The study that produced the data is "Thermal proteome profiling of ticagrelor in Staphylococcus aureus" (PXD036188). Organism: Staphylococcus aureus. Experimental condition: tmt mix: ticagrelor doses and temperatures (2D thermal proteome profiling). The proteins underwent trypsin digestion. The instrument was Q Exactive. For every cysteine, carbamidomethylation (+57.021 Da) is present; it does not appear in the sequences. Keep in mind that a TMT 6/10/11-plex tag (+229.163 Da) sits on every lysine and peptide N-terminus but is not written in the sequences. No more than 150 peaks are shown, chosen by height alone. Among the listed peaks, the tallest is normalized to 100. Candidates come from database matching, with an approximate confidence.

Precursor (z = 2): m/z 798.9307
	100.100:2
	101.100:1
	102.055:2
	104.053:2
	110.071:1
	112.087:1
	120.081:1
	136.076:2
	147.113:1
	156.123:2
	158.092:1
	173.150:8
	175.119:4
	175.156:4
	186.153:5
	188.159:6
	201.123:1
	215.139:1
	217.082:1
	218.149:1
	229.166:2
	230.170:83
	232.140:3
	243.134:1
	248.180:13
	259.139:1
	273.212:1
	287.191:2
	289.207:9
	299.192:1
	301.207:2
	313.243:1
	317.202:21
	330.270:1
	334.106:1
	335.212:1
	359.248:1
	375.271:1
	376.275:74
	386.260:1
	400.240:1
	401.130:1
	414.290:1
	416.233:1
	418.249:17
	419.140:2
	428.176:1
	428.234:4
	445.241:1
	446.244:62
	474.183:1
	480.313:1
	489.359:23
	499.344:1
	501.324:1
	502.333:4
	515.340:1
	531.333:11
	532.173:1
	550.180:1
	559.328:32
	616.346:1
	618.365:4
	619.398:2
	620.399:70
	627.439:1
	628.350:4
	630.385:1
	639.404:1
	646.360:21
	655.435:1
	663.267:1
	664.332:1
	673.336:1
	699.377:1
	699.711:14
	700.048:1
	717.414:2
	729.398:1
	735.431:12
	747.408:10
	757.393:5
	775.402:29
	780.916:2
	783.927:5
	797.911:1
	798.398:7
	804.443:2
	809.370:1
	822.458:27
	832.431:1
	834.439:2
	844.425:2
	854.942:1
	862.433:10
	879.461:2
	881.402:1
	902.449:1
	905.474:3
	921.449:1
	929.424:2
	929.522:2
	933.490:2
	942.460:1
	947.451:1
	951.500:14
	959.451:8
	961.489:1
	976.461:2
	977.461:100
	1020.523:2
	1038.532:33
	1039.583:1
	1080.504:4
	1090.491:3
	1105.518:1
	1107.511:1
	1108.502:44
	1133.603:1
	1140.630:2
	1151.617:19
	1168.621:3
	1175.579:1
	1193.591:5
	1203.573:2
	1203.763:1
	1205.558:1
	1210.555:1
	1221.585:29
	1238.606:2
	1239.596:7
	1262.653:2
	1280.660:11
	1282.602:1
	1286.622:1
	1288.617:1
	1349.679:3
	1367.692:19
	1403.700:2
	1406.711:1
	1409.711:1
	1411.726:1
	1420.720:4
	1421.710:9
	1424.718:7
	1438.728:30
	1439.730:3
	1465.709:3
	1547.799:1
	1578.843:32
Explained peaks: 376.275: y1 +K, 489.359: y2 +I, 620.399: y3 +M, 735.431: y4 +D, 822.458: y5 +S, 951.500: y6 +E, 1038.532: y7 +S, 1151.617: y8 +L, 1280.660: y9 +E, 317.202: b1 +S, 446.244: b2 +E, 559.328: b3 +L, 646.360: b4 +S, 775.402: b5 +E, 862.433: b6 +S, 977.461: b7 +D, 1108.502: b8 +M, 1221.585: b9 +I, 359.248: y1-NH3, 717.414: y4-H2O, 804.443: y5-H2O, 933.490: y6-H2O, 1020.523: y7-H2O, 1133.603: y8-H2O, 1262.653: y9-H2O, 428.234: b2-H2O, 628.350: b4-H2O, 757.393: b5-H2O, 844.425: b6-H2O, 959.451: b7-H2O, 1090.491: b8-H2O, 1203.573: b9-H2O, 289.207: a1, 418.249: a2, 531.333: a3, 618.365: a4, 747.408: a5, 834.439: a6, 1080.504: a8, 1193.591: a9, 201.123: internal LS, 215.139: internal EL-CO, 217.082: internal SE, 243.134: internal EL, 334.106: internal SDM, 419.140: internal SESD, 102.055: imm. E, 104.053: imm. M, 230.170: intact tag
Peptide call: SELSESDMIK (very strong)
Mods: only the fixed ones
Molecular formula: C62[13C]8H119N13[15N]2O24S
Calculated monoisotopic mass: 1595.8482 Da
Precursor error: -0.9 ppm
Intensity explained: 74%
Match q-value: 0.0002